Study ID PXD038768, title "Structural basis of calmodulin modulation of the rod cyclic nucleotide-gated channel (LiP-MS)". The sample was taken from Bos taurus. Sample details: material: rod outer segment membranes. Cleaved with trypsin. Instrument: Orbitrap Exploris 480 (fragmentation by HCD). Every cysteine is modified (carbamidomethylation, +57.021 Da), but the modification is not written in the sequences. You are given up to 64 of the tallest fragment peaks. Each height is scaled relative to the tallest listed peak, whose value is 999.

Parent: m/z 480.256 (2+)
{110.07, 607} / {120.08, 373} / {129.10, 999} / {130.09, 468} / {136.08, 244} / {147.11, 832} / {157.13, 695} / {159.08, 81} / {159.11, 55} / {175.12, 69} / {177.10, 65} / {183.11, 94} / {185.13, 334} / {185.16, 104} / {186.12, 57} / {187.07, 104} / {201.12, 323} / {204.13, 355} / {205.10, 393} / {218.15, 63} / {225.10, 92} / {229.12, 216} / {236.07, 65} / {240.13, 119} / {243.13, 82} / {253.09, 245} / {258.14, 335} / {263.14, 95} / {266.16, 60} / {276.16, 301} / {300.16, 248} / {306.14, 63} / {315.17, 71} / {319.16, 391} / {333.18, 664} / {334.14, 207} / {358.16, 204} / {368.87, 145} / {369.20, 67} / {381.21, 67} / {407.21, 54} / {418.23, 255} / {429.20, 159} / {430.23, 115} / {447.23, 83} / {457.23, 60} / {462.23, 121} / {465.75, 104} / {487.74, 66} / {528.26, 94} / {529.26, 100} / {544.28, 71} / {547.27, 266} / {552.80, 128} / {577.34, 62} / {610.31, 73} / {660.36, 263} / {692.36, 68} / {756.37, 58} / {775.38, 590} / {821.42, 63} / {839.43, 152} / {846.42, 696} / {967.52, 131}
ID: IADIEVDGK (confident)
Modifications: none
Formula: C41H70N10O16
Calculated monoisotopic mass: 958.4971 Da
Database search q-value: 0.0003
Observed mass: 958.497 Da
Fragment ions: 147.11 = y1; 204.13 = y2; 319.16 = y3; 418.23 = y4; 547.27 = y5; 660.36 = y6; 775.38 = y7; 846.42 = y8; 185.13 = b2; 300.16 = b3; 129.10 = y1-H2O; 130.09 = y1-NH3; 186.12 = y2-H2O; 529.26 = y5-H2O; 157.13 = a2; 358.16 = int DIE; 429.20 = int ADIE; 457.23 = int DIEV